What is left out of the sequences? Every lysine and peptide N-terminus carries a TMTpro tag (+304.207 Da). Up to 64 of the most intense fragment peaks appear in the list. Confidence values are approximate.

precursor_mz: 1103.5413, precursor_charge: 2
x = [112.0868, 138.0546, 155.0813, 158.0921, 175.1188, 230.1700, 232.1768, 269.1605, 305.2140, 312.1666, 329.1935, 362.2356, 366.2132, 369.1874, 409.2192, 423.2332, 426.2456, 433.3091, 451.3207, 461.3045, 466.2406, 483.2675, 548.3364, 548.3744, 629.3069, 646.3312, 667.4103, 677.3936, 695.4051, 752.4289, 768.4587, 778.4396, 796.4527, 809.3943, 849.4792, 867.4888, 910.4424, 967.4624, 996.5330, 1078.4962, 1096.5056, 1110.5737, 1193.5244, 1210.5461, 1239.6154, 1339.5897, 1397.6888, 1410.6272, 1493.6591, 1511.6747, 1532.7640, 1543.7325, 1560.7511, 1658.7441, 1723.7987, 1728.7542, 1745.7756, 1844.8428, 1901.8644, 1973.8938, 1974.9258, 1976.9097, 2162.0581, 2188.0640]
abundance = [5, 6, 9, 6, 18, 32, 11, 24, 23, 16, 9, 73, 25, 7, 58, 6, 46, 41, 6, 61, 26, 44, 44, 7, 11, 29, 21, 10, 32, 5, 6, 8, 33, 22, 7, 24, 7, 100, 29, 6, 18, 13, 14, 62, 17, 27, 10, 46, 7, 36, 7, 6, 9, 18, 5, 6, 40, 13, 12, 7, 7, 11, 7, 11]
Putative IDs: {"GVSFTAENEGTYYGPPGR": 0.99}
PTMs: only the fixed ones
Calculated monoisotopic mass: 2205.0663 Da
From protein: Ceruloplasmin (Cp, Q61147)
Position in protein: 478-495
Termini: one end was not made by the enzyme
Ions assigned:
mz,ion
175.12,y_1
329.19,y_3
426.25,y_4
483.27,y_5
646.33,y_6
809.39,y_7
910.44,y_8
967.46,y_9
1096.51,y_10
1210.55,y_11
1339.59,y_12
1410.63,y_13
1511.67,y_14
1658.74,y_15
1745.78,y_16
1844.84,y_17
362.24,b_1
461.30,b_2
548.34,b_3
695.41,b_4
796.45,b_5
867.49,b_6
996.53,b_7
1110.57,b_8
1239.62,b_9
1397.69,b_11
1560.75,b_12
1723.80,b_13
1974.93,b_16
158.09,y_1-NH3
312.17,y_3-NH3
409.22,y_4-NH3
466.24,y_5-NH3
629.31,y_6-NH3
1078.50,y_10-H2O
1193.52,y_11-NH3
1493.66,y_14-H2O
1728.75,y_16-NH3
677.39,b_4-H2O
778.44,b_5-H2O
849.48,b_6-H2O
1543.73,b_12-NH3
433.31,a_2
667.41,a_4
768.46,a_5
1532.76,a_12
155.08,internal GP
112.09,imm R-NH3
305.21,cleaved tag

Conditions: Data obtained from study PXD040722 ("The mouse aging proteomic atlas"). Derived from Mus musculus. Tissue pulverised in liquid nitrogen; whole-tissue lysate in Laemmli buffer or low-soluble fraction after SDS/water washes; S-Trap trypsin digestion, TMT16plex labelling, high-pH RP fractionation; nano-LC C18 on Orbitrap Fusion Lumos, positive DDA. Experimental condition: strain: C57BL/6J; genotype: wild type; mixed in run: ages 6, 15, 24 and 30 months. Enzymatic digestion was performed using trypsin. The mass spectrometer used for acquisition was Orbitrap Fusion Lumos.